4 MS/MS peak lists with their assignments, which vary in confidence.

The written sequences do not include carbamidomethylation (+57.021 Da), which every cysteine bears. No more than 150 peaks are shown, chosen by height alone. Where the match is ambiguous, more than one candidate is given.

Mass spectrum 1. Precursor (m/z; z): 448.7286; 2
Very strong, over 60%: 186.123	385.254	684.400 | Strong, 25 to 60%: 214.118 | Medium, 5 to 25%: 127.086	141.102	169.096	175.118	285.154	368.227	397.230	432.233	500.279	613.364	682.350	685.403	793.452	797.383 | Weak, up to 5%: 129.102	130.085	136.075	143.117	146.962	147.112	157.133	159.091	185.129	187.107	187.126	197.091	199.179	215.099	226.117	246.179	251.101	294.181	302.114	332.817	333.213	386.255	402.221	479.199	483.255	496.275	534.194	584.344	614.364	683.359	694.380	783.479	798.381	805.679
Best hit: VDWYSVK - 90%
Ions assigned: 797.38 = y6, 682.35 = y5, 798.38 = y6 13C, 333.21 = y3, 187.11 = a2, 496.28 = y4, 147.11 = y1, 159.09 = imm(W), 136.08 = imm(Y), 683.36 = y5 13C, 129.10 = y1-H2O, 197.09 = b2-H2O, 215.10 = b2, 246.18 = y2, 130.09 = y1-NH3

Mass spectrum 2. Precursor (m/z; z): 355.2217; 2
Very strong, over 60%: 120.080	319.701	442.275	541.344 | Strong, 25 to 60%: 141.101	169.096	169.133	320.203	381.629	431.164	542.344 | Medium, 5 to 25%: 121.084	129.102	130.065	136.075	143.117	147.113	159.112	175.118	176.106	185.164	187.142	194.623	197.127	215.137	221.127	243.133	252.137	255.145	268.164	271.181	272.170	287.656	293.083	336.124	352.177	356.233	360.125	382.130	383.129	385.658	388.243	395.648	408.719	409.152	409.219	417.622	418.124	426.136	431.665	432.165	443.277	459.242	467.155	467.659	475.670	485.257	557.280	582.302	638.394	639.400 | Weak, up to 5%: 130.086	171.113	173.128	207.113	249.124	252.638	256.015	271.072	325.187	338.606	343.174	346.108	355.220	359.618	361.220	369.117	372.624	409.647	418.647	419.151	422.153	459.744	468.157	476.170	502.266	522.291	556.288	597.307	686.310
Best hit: APVGIPR - 90%
Ions assigned: 442.28 = y4, 319.70 = y6^2, 541.34 = y5, 141.10 = a2, 169.10 = b2, 169.13 = PV-CO internal, 320.20 = y6^2 13C, 542.34 = y5 13C, 175.12 = y1, 197.13 = PV internal, 443.28 = y4 13C, 272.17 = y2, 638.39 = y6, 143.12 = GI-CO internal, 255.15 = y2-NH3, 268.16 = b3, 639.40 = y6 13C, 171.11 = GI internal, 325.19 = b4, 355.22 = prec^2

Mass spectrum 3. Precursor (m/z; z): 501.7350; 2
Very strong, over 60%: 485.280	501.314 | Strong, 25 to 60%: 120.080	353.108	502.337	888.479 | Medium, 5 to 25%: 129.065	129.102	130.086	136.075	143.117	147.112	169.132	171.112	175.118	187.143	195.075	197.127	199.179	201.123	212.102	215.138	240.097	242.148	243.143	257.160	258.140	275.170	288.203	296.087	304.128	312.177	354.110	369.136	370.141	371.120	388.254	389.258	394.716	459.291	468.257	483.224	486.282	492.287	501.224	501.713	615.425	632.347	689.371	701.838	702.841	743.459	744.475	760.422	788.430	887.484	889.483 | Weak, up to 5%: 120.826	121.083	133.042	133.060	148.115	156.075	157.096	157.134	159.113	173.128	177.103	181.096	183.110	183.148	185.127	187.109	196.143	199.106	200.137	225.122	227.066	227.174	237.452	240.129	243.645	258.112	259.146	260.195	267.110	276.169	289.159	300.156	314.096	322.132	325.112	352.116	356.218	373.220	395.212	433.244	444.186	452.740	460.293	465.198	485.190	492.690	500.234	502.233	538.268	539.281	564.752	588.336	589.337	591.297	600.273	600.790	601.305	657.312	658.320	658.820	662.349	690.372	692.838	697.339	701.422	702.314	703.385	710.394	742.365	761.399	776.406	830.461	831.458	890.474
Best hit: not identified

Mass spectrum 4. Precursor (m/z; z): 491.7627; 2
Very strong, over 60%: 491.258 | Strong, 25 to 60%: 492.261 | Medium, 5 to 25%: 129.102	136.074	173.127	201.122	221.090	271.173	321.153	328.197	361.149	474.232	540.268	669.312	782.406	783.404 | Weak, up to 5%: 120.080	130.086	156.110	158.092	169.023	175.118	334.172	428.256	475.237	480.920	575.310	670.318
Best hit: SLIETTYR - 80%
Ions assigned: 173.13 = a2, 669.31 = y5, 782.41 = y6, 321.15 = y2-NH3, 540.27 = y4, 136.07 = imm(Y), 201.12 = b2, 783.40 = y6 13C, 670.32 = y5 13C, 175.12 = y1, 158.09 = y1-NH3

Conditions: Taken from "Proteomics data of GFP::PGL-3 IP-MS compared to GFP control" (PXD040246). Sample species: Caenorhabditis elegans. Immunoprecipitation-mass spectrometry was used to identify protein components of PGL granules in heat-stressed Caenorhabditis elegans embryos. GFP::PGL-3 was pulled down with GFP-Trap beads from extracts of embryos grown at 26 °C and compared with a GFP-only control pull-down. Conditions of this sample: material: embryos; treatment: heat stress (26 °C); extract: GFP-Trap immunoprecipitation. enzyme=trypsin. Recorded with HCD fragmentation (instrument: Orbitrap Exploris 480).